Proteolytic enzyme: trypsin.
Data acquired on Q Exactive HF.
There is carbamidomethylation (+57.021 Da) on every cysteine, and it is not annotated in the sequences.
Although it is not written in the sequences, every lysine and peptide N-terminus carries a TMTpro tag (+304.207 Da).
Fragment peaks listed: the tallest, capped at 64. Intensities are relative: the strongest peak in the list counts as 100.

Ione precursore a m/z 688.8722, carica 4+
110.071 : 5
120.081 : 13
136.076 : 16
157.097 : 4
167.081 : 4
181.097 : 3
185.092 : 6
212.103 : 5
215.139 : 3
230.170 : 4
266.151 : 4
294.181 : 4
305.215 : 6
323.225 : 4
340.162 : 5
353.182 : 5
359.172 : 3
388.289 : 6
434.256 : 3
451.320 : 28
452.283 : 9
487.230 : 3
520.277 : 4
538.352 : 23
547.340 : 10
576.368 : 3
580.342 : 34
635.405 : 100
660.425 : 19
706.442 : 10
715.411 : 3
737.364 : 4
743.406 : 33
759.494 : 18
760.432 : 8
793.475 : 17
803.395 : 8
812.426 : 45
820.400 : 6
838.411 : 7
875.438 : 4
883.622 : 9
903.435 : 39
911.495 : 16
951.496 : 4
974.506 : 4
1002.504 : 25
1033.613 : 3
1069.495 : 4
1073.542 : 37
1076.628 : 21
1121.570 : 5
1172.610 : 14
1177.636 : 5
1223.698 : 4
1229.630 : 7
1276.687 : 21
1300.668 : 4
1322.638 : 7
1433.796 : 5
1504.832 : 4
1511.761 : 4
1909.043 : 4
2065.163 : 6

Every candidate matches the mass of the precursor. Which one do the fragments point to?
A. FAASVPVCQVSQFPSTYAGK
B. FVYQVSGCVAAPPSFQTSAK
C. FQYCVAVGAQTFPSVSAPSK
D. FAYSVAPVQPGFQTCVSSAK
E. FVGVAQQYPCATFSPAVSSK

Select C (FQYCVAVGAQTFPSVSAPSK). Matches (b and y ions) = 2 for A, 2 for B, 16 for C, 2 for D and 3 for E.

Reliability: 0.99
Annotated peaks:
immonium F: 120.081
immonium Y: 136.076
internal VG: 157.097
internal PS-H2O: 167.081
internal PS: 185.092
cleaved tag: 305.215
y1: 451.320
b1: 452.283
y2: 538.352
b2: 580.342
y3: 635.405
y4: 706.442
a3: 715.411
b3: 743.406
y5: 793.475
a4: 875.438
b4: 903.435
a5: 974.506
b5: 1002.504
b6: 1073.542
y8: 1076.628
b7: 1172.610
y9: 1223.698
b8: 1229.630
b9: 1300.668
b11-H2O: 1511.761